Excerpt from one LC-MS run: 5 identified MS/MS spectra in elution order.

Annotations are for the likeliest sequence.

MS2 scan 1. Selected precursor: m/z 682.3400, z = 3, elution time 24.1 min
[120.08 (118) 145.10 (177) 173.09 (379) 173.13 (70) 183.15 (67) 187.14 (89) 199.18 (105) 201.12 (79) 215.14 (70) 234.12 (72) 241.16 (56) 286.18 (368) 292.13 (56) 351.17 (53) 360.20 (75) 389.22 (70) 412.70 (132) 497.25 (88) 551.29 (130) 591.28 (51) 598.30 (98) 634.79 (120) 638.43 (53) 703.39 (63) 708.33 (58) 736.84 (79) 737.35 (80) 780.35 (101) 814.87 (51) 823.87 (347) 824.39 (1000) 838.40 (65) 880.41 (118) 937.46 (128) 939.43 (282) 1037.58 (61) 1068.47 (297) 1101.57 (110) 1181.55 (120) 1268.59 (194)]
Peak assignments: 360.20 is y3+ +ANR; 497.25 is y4+ +H; 598.30 is y5+ +T; 824.39 is y7+ +PQ(+0.98); 412.70 is y7++; 939.43 is y8+ +D; 1068.47 is y9+ +E; 1181.55 is y10+ +L; 591.28 is y10++; 1268.59 is y11+ +S; 634.79 is y11++; 708.33 is y12++ +F; 736.84 is y13++ +G; 780.35 is y14++ +S; 823.87 is y15++ +S; 880.41 is y16++ +L; 173.09 is b2+ +TA; 286.18 is b3+ +L; 814.87 is y15-H2O++; 145.10 is a2+; 173.13 is int. LS-CO; 201.12 is int. LS; 292.13 is int. SGF; 120.08 is F immonium; 737.35 is y13++ iso1
Rank 1: TALLSSGFSLEDPQ(+0.98)THANR 99%
Molecular formula: C87H137N25O32; Mass error: +5.9 ppm; Backbone bonds with an ion: 14 of 18; Order not fixed by the main ion series: T1-A2, P13-Q14, A17-R19

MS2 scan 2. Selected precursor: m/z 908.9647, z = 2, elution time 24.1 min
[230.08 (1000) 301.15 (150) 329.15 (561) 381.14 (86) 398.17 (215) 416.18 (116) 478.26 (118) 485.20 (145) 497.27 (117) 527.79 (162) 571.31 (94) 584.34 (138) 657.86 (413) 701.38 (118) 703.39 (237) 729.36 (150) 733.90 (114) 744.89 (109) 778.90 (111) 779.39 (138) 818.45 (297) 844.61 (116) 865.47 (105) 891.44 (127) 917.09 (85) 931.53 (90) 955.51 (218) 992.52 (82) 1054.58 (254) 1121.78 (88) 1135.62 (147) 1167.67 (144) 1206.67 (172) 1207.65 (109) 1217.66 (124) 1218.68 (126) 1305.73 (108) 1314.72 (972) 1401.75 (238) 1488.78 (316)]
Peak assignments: 497.27 is y4+; 818.45 is y7+ +HAL; 931.53 is y8+ +I; 1217.66 is y12+; 1314.72 is y13+ +P; 657.86 is y13++; 1401.75 is y14+ +S; 701.38 is y14++; 1488.78 is y15+ +S; 744.89 is y15++; 230.08 is b2+ +DN; 329.15 is b3+ +V; 416.18 is b4+ +S; 729.36 is b15++; 778.90 is b16++ +V; 398.17 is b4-H2O+; 485.20 is b5-H2O+; 301.15 is a3+; 779.39 is b16++ iso1
Rank 1: DNVSSPGGATIHALHVLE 99%
Molecular formula: C78H125N23O27; Mass error: +1.8 ppm; Backbone bonds with an ion: 10 of 17; Order not fixed by the main ion series: D1-N2, G7-T10, H12-L14, L17-E18

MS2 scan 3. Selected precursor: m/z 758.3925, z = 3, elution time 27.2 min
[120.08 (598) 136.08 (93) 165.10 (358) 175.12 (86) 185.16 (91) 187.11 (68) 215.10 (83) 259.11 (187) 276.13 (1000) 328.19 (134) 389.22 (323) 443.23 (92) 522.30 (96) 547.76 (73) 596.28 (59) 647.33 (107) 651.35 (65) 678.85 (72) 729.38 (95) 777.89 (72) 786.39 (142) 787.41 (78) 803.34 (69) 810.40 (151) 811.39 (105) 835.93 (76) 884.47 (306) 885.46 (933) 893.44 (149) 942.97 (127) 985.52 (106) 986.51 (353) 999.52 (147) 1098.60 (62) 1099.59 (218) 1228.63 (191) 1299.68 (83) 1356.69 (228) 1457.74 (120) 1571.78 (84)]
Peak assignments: 175.12 is y1+ +R; 522.30 is y4+ +TFV; 651.35 is y5+ +Q(+0.98); 885.46 is y7+ +PH; 443.23 is y7++; 986.51 is y8+ +T; 1099.59 is y9+ +L; 1228.63 is y10+ +E; 1299.68 is y11+ +A; 1356.69 is y12+ +G; 678.85 is y12++; 1457.74 is y13+ +T; 729.38 is y13++; 1571.78 is y14+ +N; 786.39 is y14++; 835.93 is y15++ +V; 893.44 is y16++ +D; 942.97 is y17++ +V; 999.52 is y18++ +L; 276.13 is b2+ +FQ; 389.22 is b3+ +L; 777.89 is y14-NH3++; 259.11 is b2-NH3+; 187.11 is int. VD-CO; 215.10 is int. VD; 328.19 is int. LVD; 120.08 is F immonium
Rank 1: FQLVDVNTGAELTPHQ(+0.98)TFVR 99%
Molecular formula: C102H157N27O32; Mass error: +3.0 ppm; Backbone bonds with an ion: 15 of 19; Order not fixed by the main ion series: F1-Q2, P14-H15, T17-V19

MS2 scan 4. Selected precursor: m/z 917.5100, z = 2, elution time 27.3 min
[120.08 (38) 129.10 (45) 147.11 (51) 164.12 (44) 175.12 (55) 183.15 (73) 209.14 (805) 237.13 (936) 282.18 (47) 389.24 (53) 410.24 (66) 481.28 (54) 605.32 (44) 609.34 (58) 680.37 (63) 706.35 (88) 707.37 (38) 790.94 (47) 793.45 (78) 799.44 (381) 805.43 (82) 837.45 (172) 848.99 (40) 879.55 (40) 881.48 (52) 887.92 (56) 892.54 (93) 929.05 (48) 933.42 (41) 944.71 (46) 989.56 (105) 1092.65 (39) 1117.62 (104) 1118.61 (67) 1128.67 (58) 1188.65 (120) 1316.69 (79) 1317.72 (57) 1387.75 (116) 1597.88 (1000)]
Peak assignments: 147.11 is y1+ +K; 389.24 is y3+ +LE; 605.32 is y5+ +SE; 706.35 is y6+ +T; 805.43 is y7+ +V; 989.56 is y9+ +AL; 1117.62 is y10+ +Q; 1188.65 is y11+ +A; 1316.69 is y12+ +Q; 1387.75 is y13+ +A; 1597.88 is y15+ +PL; 799.44 is y15++; 848.99 is y16++ +V; 237.13 is b2+ +HV; 1128.67 is b11+; 129.10 is y1-H2O+; 790.94 is y15-NH3++; 209.14 is a2+; 282.18 is int. PLA; 410.24 is int. PLAQ; 481.28 is int. PLAQA; 609.34 is int. PLAQAQ
Rank 1: HVPLAQAQALVTSELEK 99%
Molecular formula: C81H136N22O26; Mass error: +3.2 ppm; Backbone bonds with an ion: 12 of 16; Order not fixed by the main ion series: P3-L4, A9-L10, S13-E14, L15-E16

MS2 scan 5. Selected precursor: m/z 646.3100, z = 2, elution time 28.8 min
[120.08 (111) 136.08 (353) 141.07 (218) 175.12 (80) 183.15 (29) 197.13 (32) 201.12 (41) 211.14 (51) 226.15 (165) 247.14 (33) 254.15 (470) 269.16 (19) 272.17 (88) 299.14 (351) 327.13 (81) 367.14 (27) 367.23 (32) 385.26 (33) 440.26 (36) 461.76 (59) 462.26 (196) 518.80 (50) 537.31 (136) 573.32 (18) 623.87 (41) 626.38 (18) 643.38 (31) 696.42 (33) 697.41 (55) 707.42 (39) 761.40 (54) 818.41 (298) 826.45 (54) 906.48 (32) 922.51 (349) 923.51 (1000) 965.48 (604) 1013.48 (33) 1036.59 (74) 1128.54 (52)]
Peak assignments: 175.12 is y1+ +R; 272.17 is y2+ +P; 385.26 is y3+ +L; 761.40 is y6+ +DFN; 818.41 is y7+ +G; 965.48 is y8+ +F; 1128.54 is y9+ +Y; 327.13 is b2+ +YY; 299.14 is a2+; 120.08 is F immonium; 136.08 is Y immonium
Rank 1: YYFGDFNLPR 99%
Molecular formula: C63H82N14O16; Mass error: +1.6 ppm; Backbone bonds with an ion: 7 of 9; Order not fixed by the main ion series: D5-N7

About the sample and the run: Sample species: Homo sapiens. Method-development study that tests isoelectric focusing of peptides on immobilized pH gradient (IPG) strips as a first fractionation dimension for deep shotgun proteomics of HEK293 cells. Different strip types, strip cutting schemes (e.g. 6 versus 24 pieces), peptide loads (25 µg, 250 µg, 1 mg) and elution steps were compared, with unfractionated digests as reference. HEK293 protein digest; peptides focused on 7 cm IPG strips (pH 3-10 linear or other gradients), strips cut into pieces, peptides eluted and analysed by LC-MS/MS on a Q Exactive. Sample conditions: run type: fraction series; strain: HEK293; material: cells; fraction: 12. Fragmented by HCD.